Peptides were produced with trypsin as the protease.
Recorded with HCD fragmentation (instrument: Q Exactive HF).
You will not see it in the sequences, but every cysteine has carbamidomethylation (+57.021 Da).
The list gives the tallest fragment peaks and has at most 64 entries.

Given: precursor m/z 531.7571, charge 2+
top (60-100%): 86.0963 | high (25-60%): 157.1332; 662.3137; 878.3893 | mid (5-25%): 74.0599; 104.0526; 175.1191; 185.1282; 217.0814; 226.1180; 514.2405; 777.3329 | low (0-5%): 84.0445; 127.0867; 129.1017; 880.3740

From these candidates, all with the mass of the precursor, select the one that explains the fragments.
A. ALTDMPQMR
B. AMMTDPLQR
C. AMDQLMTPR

Option A. Matched b and y ions: 5 for A, 1 for B and 1 for C.

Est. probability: 0.99
Fragment assignments:
  74.06 Imm-T
  84.04 Imm-Q-NH3
  86.10 Imm-L/I
  104.05 Imm-M
  157.13 a2
  175.12 y1
  185.13 b2
  217.08 internal TD
  226.12 internal PQ
  514.24 b5-H2O
  662.31 y5
  777.33 y6
  878.39 y7